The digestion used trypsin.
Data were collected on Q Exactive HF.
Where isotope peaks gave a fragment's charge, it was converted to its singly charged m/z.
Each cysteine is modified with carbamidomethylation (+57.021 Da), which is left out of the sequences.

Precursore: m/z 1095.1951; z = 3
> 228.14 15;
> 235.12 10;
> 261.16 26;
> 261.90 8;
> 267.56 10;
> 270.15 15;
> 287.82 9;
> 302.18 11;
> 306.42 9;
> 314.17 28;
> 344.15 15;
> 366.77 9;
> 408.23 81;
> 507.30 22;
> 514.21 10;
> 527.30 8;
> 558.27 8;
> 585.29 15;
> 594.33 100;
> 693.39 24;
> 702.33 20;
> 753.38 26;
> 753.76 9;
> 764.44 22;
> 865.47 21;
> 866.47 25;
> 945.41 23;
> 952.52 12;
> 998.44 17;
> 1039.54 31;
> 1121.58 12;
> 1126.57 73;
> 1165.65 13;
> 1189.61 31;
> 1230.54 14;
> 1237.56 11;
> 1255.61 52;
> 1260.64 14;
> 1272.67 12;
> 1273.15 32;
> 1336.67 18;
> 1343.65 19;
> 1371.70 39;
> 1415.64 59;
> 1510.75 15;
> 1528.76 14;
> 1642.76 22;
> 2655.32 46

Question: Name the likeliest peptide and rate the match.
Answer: TSVEDVANEAVNLLWNLCESSSTAVSVFNK
Estimated confidence: confident

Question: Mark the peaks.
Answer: 261.16 is y2 | 408.23 is y3 | 507.30 is y4 | 594.33 is y5 | 693.39 is y6 | 764.44 is y7 | 865.47 is y8 | 952.52 is y9 | 1039.54 is y10 | 1126.57 is y11 | 1255.61 is y12 | 1415.64 is y13 | 1528.76 is y14 | 1642.76 is y15 | 702.33 is b7 | 945.41 is b9 | 1510.75 is y14-H2O | 270.15 is b3-H2O | 514.21 is b5-H2O | 998.44 is b10-H2O | 228.14 is NL internal | 527.30 is NLLW internal

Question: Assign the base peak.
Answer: m/z 594.33 is assigned as y5, that is, the last 5 residues (SVFNK), charge 1+.